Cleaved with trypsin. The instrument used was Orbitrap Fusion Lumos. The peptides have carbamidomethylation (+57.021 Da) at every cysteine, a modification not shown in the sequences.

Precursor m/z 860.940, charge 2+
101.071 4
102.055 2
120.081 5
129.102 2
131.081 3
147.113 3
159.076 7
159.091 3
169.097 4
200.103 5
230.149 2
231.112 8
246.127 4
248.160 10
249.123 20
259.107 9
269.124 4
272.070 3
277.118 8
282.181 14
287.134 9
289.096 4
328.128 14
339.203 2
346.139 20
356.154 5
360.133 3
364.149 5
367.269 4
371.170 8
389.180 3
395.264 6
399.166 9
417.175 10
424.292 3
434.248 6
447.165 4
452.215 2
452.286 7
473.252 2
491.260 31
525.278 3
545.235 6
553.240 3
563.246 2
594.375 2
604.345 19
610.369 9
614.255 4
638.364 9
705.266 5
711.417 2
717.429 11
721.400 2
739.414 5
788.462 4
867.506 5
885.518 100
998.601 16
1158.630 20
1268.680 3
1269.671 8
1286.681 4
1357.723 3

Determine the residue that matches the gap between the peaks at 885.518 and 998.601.
The distance between the peaks is 113.083, which fits the residue mass of leucine or isoleucine (L/I), 113.084.

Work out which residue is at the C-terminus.
K, lysine.

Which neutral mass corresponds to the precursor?
1719.865 Da, obtained as 2 × (m/z − 1.00728).

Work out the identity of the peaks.
mz,ion
147.113,y1
248.160,y2
491.260,y4
604.345,y5
717.429,y6
788.462,y7
885.518,y8
998.601,y9
1158.630,y10
1286.681,y11
1357.723,y12
277.118,b2
364.149,b3
563.246,b5
129.102,y1-H2O
230.149,y2-H2O
473.252,y4-H2O
867.506,y8-H2O
1268.680,y11-H2O
1269.671,y11-NH3
259.107,b2-H2O
346.139,b3-H2O
417.175,b4-H2O
545.235,b5-H2O
705.266,b6-H2O
102.055,a1
249.123,a2
131.081,int SA-CO
159.076,int SA
169.097,int PA
200.103,int AQ
269.124,int SAQ-H2O
282.181,int IPA
287.134,int SAQ
289.096,int QC
360.133,int AQC
395.264,int IPAL
447.165,int SAQC
452.286,int PALLG
638.364,int PALLGW
101.071,imm Q
120.081,imm F
159.091,imm W

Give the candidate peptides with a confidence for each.
EFSAQCIPALLGWTK (confidence 99%)

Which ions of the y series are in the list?
y1, y2, y4, y5, y6, y7, y8, y9, y10, y11 and y12.

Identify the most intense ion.
The peak at m/z 885.518 comes from y8, that is, the last 8 residues (PALLGWTK), charge 1+.

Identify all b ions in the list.
b2, b3 and b5.